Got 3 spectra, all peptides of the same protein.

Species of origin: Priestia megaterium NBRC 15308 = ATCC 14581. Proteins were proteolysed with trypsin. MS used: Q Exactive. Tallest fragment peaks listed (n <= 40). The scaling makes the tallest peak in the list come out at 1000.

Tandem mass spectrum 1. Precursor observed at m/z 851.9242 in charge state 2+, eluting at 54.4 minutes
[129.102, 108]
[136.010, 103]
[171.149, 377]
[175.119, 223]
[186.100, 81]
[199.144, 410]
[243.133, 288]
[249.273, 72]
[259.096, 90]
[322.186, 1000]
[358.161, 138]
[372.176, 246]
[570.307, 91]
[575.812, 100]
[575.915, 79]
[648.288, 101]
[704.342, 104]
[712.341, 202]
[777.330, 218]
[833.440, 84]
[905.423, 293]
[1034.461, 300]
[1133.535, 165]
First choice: VVIEEVEKEMNGNGR
ID confidence: 99%
Labelled peaks: 199.144 b2; 171.149 a2; 1034.461 y9; 905.423 y8; 243.133 int. IE; 372.176 int. IEE; 175.119 y1; 777.330 y7; 1133.535 y10; 358.161 int. EEV; 648.288 y6; 570.307 b5

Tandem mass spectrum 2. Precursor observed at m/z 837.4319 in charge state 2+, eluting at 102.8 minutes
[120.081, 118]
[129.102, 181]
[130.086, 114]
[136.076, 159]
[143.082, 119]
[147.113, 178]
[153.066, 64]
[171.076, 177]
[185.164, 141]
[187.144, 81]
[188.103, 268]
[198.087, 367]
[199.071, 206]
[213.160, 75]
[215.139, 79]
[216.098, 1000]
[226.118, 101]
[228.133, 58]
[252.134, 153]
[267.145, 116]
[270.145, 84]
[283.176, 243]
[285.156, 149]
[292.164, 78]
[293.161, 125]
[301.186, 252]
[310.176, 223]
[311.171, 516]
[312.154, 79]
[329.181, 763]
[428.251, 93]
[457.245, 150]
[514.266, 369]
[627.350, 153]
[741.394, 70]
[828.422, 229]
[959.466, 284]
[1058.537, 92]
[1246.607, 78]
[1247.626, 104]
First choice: NTLVSTVMSNLGFYK
ID confidence: 99%
Labelled peaks: 216.098 b2; 329.181 b3; 311.171 b3-H2O; 514.266 y4; 198.087 b2-H2O; 959.466 y8; 188.103 a2; 301.186 a3; 828.422 y7; 310.176 y2; 199.071 b2-NH3; 129.102 y1-H2O; 147.113 y1; 136.076 immonium Y; 627.350 y5; 457.245 y3; 285.156 int. NLG; 185.164 int. LV-CO; 120.081 immonium F; 130.086 y1-NH3; 428.251 b4; 1058.537 y9; 187.144 int. TL-CO; 312.154 b3-NH3; 215.139 int. TL; 292.164 y2-H2O; 1246.607 y11; 213.160 int. LV; 741.394 y6; 228.133 int. NL

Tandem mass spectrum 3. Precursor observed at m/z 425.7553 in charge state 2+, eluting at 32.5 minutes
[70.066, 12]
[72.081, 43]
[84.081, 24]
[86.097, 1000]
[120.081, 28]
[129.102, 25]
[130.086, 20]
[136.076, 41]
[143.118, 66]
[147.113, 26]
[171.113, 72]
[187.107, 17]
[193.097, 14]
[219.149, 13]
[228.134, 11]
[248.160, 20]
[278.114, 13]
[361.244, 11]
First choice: LGGYVLTK
ID confidence: 99%
Labelled peaks: 86.097 immonium L/I; 171.113 b2; 143.118 a2; 72.081 immonium V; 136.076 immonium Y; 147.113 y1; 129.102 y1-H2O; 84.081 immonium K-NH3; 248.160 y2; 130.086 y1-NH3; 278.114 int. GGY; 361.244 y3; 228.134 b3

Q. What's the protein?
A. Phosphoglucosamine mutase (glmM, A0A0B6APV2).

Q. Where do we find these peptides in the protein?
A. LGGYVLTK (29-36), NTLVSTVMSNLGFYK (278-292), VVIEEVEKEMNGNGR (392-406).

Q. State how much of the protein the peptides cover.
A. Out of 448 residues, 38; that is 8%.